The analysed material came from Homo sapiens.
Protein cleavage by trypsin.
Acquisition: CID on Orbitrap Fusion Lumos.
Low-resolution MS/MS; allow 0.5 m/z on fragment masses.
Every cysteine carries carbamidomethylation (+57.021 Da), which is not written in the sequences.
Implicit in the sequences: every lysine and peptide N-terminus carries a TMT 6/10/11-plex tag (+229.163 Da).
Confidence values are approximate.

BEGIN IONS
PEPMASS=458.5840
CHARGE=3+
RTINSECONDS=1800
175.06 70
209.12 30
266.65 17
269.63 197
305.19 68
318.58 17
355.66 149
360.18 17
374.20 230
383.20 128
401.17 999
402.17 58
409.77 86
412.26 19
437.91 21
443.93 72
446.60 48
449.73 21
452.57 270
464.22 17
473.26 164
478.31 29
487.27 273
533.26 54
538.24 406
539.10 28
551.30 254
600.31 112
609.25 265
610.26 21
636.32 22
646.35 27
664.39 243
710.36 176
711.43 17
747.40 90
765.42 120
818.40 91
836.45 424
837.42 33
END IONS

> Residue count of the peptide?
10 residues long.

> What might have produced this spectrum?
FSSITAHPER
Confidence in the match: 0.99

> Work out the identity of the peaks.
y1+ (175.06), y3+ (401.17), y4+ (538.24), y4++ (269.63), y5+ (609.25), y5++ (305.19), y6+ (710.36), y6++ (355.66), b2+ (464.22), b3+ (551.30), b4+ (664.39), b5+ (765.42), b6+ (836.45), b7++ (487.27), b9++ (600.31), b3-H2O+ (533.26), b4-H2O+ (646.35), b5-H2O+ (747.40), b5-H2O++ (374.20), b6-H2O+ (818.40), b6-H2O++ (409.77), b7-H2O++ (478.31), a4+ (636.32), b5++ or y3-H2O+ (383.20), parent-H2O+++ (452.57), y3+ isotope (402.17), y4+ isotope (539.10), y5+ isotope (610.26), y6+ isotope (711.43), b6+ isotope (837.42)

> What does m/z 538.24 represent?
m/z 538.24 represents y4+, namely the last 4 residues (HPER), charge 1+.

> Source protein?
General transcription factor 3C polypeptide 2 (GTF3C2, Q8WUA4), residues 377 to 386.